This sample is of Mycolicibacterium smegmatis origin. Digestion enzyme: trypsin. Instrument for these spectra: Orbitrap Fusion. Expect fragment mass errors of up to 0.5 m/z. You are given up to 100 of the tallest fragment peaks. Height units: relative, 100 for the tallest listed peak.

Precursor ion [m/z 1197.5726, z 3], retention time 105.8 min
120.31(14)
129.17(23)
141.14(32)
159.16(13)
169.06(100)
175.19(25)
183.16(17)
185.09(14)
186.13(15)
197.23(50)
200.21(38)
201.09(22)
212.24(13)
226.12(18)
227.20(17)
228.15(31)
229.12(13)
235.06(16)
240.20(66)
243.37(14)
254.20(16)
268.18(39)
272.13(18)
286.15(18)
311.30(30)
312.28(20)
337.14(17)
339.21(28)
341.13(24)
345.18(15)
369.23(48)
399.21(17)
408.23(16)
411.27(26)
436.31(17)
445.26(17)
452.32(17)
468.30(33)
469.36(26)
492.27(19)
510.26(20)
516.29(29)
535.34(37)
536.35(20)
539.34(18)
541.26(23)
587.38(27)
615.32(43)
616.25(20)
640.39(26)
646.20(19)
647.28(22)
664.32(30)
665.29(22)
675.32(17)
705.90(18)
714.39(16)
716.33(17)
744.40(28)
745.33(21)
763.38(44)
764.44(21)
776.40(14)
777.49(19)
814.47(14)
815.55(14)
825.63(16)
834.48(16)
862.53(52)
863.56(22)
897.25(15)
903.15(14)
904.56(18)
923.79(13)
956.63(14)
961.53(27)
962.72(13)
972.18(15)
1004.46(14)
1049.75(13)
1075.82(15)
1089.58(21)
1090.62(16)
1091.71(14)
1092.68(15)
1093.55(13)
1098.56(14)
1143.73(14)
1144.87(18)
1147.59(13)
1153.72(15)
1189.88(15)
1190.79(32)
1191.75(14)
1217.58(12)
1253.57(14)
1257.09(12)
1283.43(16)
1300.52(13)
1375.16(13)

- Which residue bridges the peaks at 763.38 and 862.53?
  A difference of 99.15 is observed; it matches valine (V), residue mass 99.07.

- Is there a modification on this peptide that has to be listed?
  Modifications to report: none.

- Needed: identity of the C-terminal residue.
  R, arginine.

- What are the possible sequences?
  VPAAEFVELSDAGHTAAGDDNDAFTQVVVEFVNR
Confidence in the match: firm, 99%

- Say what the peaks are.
  175.19: y1, 535.34: y4, 664.32: y5, 763.38: y6, 862.53: y7, 961.53: y8, 1089.58: y9, 1190.79: y10, 197.23: b2, 268.18: b3, 339.21: b4, 468.30: b5, 615.32: b6, 714.39: b7, 956.63: b9, 272.13: y2-NH3, 169.06: a2, 240.20: a3, 587.38: a6, 616.25: b6 M+1, 764.44: y6 M+1, 863.56: y7 M+1, 962.72: y8 M+1, 1090.62: y9 M+1, 1191.75: y10 M+1

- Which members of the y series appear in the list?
  y1, y4, y5, y6, y7, y8, y9 and y10.

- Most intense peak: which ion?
  Ion a2 is the peak at m/z 169.06: the first 2 residues (VP), charge 1+, minus CO.

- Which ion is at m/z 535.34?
  m/z 535.34 is due to y4, that is, the last 4 residues (FVNR), charge 1+.

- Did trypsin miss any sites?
  None were missed.